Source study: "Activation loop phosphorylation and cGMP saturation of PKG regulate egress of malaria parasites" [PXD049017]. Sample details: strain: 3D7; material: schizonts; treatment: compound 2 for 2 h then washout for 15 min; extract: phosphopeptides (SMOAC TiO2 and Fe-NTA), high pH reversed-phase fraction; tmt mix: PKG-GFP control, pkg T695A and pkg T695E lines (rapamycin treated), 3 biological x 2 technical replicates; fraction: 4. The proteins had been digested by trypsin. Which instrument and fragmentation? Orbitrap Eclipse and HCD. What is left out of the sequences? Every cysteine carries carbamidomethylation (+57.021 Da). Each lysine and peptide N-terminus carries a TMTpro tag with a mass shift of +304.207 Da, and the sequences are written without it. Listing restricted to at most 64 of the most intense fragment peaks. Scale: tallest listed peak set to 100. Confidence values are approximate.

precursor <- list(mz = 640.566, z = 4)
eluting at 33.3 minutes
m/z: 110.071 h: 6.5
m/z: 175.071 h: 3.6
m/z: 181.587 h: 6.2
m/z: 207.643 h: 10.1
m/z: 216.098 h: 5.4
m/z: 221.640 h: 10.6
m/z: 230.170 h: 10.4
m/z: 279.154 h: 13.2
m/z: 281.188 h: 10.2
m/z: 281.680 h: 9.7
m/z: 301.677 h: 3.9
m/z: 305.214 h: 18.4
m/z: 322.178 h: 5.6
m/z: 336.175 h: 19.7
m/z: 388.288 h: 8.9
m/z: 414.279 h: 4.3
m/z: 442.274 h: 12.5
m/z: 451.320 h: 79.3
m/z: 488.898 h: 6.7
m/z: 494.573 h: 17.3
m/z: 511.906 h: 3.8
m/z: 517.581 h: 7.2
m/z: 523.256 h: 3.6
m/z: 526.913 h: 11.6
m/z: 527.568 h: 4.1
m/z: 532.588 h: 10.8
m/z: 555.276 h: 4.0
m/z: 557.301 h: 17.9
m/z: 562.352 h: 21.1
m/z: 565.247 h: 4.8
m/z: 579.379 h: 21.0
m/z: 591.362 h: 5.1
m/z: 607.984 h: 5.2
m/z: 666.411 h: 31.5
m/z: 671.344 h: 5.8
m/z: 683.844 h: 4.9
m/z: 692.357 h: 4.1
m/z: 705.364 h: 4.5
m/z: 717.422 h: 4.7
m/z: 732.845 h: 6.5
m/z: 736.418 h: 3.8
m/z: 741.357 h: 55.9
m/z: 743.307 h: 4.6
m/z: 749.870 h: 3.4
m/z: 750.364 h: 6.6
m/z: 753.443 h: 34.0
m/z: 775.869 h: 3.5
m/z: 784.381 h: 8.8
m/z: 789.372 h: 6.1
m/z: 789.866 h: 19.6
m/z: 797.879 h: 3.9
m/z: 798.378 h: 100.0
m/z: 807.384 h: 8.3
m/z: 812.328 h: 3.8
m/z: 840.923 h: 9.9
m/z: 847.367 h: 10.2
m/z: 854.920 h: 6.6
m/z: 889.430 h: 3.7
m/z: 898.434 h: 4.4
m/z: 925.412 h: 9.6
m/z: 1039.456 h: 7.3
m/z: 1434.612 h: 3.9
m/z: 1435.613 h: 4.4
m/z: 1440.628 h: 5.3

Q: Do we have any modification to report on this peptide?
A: Yes. To be listed: phosphorylation on S5.

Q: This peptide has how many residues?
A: 16 residues long.

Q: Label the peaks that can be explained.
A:
451.320,y1 +K
579.379,y2 +Q
666.411,y3 +S
753.443,y4 +S
442.274,b1 +H
221.640,b1(2+)
557.301,b2 +D
279.154,b2(2+)
671.344,b3 +N
336.175,b3(2+)
847.367,b11(2+)
565.247,b11(3+)
562.352,y2-NH3
281.680,y2-NH3(2+)
736.418,y4-NH3
683.844,b9-H3PO4(2+)
741.357,b10-H3PO4(2+)
798.378,b11-H3PO4(2+)
854.920,b12-H3PO4(2+)
898.434,b13-H3PO4(2+)
414.279,a1
175.071,internal SS
216.098,internal SQ
110.071,imm. H
305.214,intact tag

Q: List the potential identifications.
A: HDNLS[Phospho]NRENDNISSQK
Assignment confidence: 0.99

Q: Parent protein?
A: Chorein N-terminal domain-containing protein (PF3D7_0522400, C0H4F8), residues 2513 to 2528.

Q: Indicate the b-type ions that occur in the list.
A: b1, b2, b3 and b11.

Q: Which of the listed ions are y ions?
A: y1, y2, y3 and y4.